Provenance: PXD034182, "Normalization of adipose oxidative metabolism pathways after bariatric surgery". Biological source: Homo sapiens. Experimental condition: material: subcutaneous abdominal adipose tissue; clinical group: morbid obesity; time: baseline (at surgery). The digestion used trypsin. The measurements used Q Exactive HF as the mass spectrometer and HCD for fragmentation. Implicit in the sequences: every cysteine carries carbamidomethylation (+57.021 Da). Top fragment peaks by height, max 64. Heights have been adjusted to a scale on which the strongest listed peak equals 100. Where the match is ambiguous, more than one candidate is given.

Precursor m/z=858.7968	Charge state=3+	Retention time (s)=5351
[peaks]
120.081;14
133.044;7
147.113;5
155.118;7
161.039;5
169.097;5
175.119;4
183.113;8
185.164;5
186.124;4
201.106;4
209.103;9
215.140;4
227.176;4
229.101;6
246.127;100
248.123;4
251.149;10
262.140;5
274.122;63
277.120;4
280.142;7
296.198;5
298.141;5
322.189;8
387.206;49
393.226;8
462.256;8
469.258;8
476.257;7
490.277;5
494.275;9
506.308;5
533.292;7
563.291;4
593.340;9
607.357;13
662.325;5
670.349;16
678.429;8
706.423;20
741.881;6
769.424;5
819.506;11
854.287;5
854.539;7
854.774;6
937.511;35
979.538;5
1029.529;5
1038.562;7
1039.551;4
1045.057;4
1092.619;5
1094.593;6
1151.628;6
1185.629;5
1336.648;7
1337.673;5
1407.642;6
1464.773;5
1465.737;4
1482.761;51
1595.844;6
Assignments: 147.113 (y1) | 262.140 (y2) | 462.256 (y4) | 533.292 (y5) | 670.349 (y6) | 769.424 (y7) | 937.511 (y9) | 469.258 (y9++) | 1038.562 (y10) | 1185.629 (y11) | 1482.761 (y14) | 741.881 (y14++) | 1595.844 (y15) | 1045.057 (y20++) | 1094.593 (y21++) | 274.122 (b2) | 387.206 (b3) | 979.538 (b9) | 490.277 (b9++) | 1092.619 (b10) | 1465.737 (y14-NH3) | 133.044 (a1) | 246.127 (a2) | 169.097 (int PA) | 209.103 (int AH) | 215.140 (int TL) | 227.176 (int LL) | 251.149 (int HL) | 277.120 (int EF) | 280.142 (int AAH) | 298.141 (int PAE) | 322.189 (int AHL) | 393.226 (int LAAH) | 563.291 (int PAVHAS) | 120.081 (imm F)
Top hit: CLLVTLAAHLPAEFTPAVHASLDK
Conf.: 99%
Formula: C117H188N30O33S
Calculated mass: 2573.3676 Da
Precursor error: +0.4 ppm
Matched intensity: 72%
Bond coverage: 14 of 23
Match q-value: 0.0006
Protein match: Hemoglobin subunit alpha (HBA1, P69905)
Specificity: one end was not made by the enzyme
Order not shown by the fragments: C1-L2, T5-H9, P11-E13, P16-A17, S21-L22